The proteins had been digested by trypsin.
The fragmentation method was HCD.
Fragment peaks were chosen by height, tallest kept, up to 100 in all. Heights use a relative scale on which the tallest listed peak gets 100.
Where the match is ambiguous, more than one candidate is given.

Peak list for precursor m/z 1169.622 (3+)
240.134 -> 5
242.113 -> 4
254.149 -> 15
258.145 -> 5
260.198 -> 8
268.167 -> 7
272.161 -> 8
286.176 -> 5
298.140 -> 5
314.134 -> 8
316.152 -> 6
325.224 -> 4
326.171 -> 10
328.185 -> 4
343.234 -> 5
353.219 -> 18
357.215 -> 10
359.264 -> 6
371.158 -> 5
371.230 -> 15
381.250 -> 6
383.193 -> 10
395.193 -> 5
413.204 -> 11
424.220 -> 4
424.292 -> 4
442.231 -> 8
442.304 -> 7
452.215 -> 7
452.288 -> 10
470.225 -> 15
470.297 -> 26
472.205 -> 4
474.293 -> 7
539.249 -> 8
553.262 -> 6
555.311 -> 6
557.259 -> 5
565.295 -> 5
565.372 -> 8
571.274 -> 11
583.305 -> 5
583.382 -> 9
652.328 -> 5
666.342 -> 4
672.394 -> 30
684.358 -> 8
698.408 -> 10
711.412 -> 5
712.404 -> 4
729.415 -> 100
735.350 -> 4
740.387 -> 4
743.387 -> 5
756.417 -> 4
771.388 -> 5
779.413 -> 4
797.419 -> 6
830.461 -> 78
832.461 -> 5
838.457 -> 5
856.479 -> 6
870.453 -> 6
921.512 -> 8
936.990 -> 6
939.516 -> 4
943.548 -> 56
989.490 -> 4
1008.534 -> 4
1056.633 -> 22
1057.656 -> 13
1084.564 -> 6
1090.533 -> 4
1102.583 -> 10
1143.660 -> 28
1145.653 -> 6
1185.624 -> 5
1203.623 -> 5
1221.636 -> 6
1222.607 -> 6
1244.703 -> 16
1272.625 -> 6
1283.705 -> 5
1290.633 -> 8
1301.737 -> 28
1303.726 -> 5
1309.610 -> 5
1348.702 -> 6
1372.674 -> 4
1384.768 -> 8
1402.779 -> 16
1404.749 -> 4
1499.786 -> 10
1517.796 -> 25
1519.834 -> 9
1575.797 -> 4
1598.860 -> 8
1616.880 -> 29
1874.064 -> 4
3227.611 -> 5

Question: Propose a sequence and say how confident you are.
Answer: LASVVIDGTTYTSGPIDSIVDTGTSLLTGPTDVIK
Confidence: 99%

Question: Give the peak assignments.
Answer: 260.198 y2, 359.264 y3, 474.293 y4, 672.394 y6, 729.415 y7, 830.461 y8, 943.548 y9, 1056.633 y10, 1143.660 y11, 1244.703 y12, 1301.737 y13, 1402.779 y14, 1517.796 y15, 1616.880 y16, 272.161 b3, 371.230 b4, 470.297 b5, 583.382 b6, 698.408 b7, 856.479 b9, 1221.636 b12, 328.185 y6-NH3 2+, 711.412 y7-H2O, 1384.768 y14-H2O, 1499.786 y15-H2O, 1598.860 y16-H2O, 1185.624 y24-NH3 2+, 254.149 b3-H2O, 353.219 b4-H2O, 452.288 b5-H2O, 565.372 b6-H2O, 838.457 b9-H2O, 939.516 b10-H2O, 1102.583 b11-H2O, 1203.623 b12-H2O, 343.234 a4, 442.304 a5, 240.134 internal ASV-H2O, 242.113 internal SGP, 258.145 internal ASV, 268.167 internal GPI, 286.176 internal SVV, 298.140 internal IDS-H2O, 314.134 internal PTD, 316.152 internal IDS, 326.171 internal PID, 357.215 internal ASVV, 371.158 internal GPTD, 383.193 internal GPID, 413.204 internal PIDS

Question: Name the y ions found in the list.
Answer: y2, y3, y4, y6, y7, y8, y9, y10, y11, y12, y13, y14, y15 and y16.

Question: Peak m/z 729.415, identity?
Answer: The ion at m/z 729.415 is y7, corresponding to the last 7 residues (GPTDVIK), charge 1+.